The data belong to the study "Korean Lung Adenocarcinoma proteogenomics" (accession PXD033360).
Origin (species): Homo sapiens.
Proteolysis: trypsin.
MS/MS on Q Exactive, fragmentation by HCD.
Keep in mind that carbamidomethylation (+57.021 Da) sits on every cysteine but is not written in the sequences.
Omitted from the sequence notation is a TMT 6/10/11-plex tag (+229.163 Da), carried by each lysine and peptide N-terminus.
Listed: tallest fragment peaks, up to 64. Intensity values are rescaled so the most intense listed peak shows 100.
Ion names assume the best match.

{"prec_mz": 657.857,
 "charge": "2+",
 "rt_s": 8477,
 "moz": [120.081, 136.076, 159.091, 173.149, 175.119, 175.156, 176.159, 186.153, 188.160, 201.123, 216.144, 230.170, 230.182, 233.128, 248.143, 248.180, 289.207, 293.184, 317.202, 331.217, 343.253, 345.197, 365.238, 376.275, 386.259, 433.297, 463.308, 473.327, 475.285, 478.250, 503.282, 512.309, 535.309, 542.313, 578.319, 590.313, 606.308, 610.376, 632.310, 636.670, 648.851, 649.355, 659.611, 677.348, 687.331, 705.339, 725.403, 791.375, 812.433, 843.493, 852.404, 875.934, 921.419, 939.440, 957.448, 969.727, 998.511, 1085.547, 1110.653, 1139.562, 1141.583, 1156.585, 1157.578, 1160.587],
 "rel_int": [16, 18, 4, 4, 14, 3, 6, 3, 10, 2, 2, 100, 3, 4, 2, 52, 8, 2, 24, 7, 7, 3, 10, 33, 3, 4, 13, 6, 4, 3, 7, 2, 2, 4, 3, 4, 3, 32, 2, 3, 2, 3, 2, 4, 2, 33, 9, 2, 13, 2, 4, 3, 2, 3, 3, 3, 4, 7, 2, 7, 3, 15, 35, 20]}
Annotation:
- 376.275: y1 +K
- 463.308: y2 +S
- 610.376: y3 +F
- 725.403: y4 +D
- 812.433: y5 +S
- 998.511: y6 +W
- 317.202: b1 +S
- 503.282: b2 +W
- 590.313: b3 +S
- 705.339: b4 +D
- 852.404: b5 +F
- 939.440: b6 +S
- 687.331: b4-H2O
- 289.207: a1
- 475.285: a2
- 677.348: a4
- 648.851: precursor-H2O++
- 120.081: imm(F)
- 159.091: imm(W)
- 230.170: tag ion
- 649.355: precursor-H2O++ iso1
Likeliest peptide: SWSDFSK
Estimated probability: 99%
PTMs: only the fixed ones
Chemical formula: C55[13C]8H93N11[15N]2O17
Theoretical neutral mass: 1313.7021 Da
Share of listed intensity explained: 52%
Protein: Xylulose kinase (XYLB, O75191)
Position in protein: 354-360
Precursor neutral mass: 1313.699 Da
Order not fixed by the main ion series: none